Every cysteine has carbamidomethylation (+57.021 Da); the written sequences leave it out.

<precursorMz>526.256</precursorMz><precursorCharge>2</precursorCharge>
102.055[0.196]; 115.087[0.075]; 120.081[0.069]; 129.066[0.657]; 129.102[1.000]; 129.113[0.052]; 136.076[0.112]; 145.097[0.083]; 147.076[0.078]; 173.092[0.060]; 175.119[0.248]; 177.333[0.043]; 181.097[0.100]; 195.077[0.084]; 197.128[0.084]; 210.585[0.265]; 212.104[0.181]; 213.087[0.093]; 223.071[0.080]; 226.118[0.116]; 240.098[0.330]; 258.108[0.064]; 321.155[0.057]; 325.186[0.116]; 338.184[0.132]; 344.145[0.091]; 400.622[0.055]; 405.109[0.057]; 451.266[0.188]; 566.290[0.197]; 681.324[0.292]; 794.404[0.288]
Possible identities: {"EQLDDLYR": "firm"}
PTMs: none
Monoisotopic mass: 1050.4982 Da
Share of listed intensity explained: 41%
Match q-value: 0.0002
Order taken from the database: E1-Q2
Peak assignments: 102.055: a1; 129.113: imm R; 136.076: imm Y; 175.119: y1; 240.098: b2-H2O; 258.108: b2; 321.155: y2-NH3; 338.184: y2; 344.145: int(LDD); 451.266: y3; 566.290: y4; 681.324: y5; 794.404: y6

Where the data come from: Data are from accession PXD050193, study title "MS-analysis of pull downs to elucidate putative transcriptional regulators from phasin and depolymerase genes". Sample organism: Cupriavidus necator H16. The sample: strain: Re2058/pCB113 (derived from H16); material: promoter pull-down eluate from crude protein extract; medium: mineral salts medium with canola oil and urea; treatment: promoter DNA pull-down. The digest was prepared with trypsin. MS/MS acquired on Q Exactive HF. Fragment peaks have been charge-reduced to 1+ wherever their charge could be determined.